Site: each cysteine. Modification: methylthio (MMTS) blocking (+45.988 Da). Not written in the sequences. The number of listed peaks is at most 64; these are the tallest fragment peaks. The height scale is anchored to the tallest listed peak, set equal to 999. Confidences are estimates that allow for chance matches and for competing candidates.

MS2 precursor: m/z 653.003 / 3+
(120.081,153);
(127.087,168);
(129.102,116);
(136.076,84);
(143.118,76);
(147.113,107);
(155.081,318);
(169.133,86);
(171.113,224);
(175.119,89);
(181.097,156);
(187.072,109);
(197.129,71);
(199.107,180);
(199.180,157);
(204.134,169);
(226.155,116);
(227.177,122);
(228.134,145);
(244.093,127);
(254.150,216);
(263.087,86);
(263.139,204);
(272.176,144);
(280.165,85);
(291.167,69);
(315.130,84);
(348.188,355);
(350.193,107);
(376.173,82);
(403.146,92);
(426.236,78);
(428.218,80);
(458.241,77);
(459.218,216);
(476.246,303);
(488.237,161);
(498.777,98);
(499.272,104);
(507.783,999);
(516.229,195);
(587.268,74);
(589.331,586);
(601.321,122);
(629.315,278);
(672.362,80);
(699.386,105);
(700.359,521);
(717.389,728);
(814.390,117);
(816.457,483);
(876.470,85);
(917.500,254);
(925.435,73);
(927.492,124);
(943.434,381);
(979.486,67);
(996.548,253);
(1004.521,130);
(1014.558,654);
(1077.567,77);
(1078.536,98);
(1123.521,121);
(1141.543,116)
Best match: GPVCLLAGGEPTVQLQGSGK
Match probability: 99%
Mods: only the fixed ones
Theoretical neutral mass: 1955.9809 Da
Intensity explained: 81%
Protein match: Glycerate kinase (Glyctk, Q0VGK3)
Position in protein: 400-419
Identified fragments: y1 = 147.113, y2 = 204.134, y3 = 291.167, y4 = 348.188, y5 = 476.246, y6 = 589.331, y7 = 717.389, y8 = 816.457, y9 = 917.500, y10 = 1014.558, y10^2+ = 507.783, b2 = 155.081, b3 = 254.150, b4 = 403.146, b5 = 516.229, b6 = 629.315, b9 = 814.390, b10 = 943.434, b12 = 1141.543, y1-H2O = 129.102, y5-NH3 = 459.218, y7-H2O^2+ = 350.193, y10-H2O = 996.548, y10-H2O^2+ = 498.777, y10-NH3^2+ = 499.272, b10-H2O = 925.435, b12-H2O = 1123.521, a2 = 127.087, a3 = 226.155, a5 = 488.237, a6 = 601.321, internal-PV-CO = 169.133, internal-PT-CO = 171.113, internal-PT-H2O = 181.097, internal-GE = 187.072, internal-PV = 197.129, internal-PT = 199.107, internal-LL-CO = 199.180, internal-LL = 227.177, internal-VQ = 228.134, internal-GGE = 244.093, internal-CL = 263.087, internal-AGGE = 315.130, internal-CLL = 376.173, internal-PTVQ = 426.236

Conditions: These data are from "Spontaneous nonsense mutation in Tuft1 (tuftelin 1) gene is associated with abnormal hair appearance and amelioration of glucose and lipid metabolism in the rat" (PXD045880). This one is from Rattus norvegicus. The sample: strain: BXH6 recombinant inbred; material: liver; genotype: wild type. enzyme=trypsin. Data were collected with HCD fragmentation on Orbitrap Exploris 480.